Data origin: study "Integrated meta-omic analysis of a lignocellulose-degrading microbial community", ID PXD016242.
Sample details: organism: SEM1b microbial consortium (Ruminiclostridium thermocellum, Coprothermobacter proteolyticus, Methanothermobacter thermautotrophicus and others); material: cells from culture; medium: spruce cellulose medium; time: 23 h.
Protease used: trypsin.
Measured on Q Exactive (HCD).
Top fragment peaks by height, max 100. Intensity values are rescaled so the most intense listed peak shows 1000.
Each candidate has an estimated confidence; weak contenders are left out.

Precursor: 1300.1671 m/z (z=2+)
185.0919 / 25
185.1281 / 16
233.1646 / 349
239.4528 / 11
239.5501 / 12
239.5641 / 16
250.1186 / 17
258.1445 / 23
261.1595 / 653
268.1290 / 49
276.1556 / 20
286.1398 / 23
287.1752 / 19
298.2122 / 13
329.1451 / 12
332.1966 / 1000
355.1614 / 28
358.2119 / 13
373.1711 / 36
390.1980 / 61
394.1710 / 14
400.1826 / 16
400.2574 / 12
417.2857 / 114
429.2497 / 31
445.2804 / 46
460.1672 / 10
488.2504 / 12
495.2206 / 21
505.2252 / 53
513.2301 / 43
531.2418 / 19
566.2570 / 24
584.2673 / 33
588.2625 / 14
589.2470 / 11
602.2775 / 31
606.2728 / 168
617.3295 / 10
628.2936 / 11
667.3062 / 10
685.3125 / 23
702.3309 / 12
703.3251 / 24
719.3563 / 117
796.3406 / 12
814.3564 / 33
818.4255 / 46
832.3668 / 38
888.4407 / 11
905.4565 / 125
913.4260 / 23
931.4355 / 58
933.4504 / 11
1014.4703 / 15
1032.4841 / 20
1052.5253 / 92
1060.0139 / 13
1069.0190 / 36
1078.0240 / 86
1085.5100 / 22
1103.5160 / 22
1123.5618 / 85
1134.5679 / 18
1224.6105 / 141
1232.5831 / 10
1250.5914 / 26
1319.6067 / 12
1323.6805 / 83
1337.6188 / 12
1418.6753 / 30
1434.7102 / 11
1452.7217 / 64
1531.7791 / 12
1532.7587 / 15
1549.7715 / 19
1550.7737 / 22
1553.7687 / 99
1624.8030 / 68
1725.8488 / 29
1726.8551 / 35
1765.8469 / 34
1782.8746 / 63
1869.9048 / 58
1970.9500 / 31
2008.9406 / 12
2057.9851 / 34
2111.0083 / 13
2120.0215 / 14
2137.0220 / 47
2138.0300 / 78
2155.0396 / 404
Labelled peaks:
y2: 276.1556
y3: 390.1980
y4: 505.2252
y5: 606.2728
y6: 719.3563
y7: 818.4255
y8: 905.4565
y9: 1052.5253
y10: 1123.5618
y11: 1224.6105
y12: 1323.6805
y13: 1452.7217
y14: 1553.7687
y15: 1624.8030
y16: 1725.8488
y17: 1782.8746
y18: 1869.9048
y19: 1970.9500
y20: 2057.9851
y21: 2155.0396
y21^2+: 1078.0240
y22^2+: 1134.5679
b2: 261.1595
b3: 332.1966
b4: 445.2804
y2-18: 258.1445
y3-17: 373.1711
y5-18: 588.2625
y5-17: 589.2470
y6-17: 702.3309
y13-18: 1434.7102
y17-17: 1765.8469
y21-18: 2137.0220
y21-17: 2138.0300
y21-18^2+: 1069.0190
a2: 233.1646
a4: 417.2857
internal-PS: 185.0919
internal-IA: 185.1281
internal-PST-18: 268.1290
internal-PST: 286.1398
internal-IAI: 298.2122
internal-TDNE: 460.1672
internal-PSTSGT: 531.2418
y16 iso1: 1726.8551
Putative peptide: FIAIPSTSGTATEVTAFSVITDNEK
How sure: 99%
Modifications: none | Molecular formula: C115H183N27O41 | Calculated mass: 2598.3065 Da | Precursor mass error: +5.1 ppm | Share of listed intensity explained: 83% | Organism: Tepidimicrobium xylanilyticum | Order taken from the database: F1-I2, E24-K25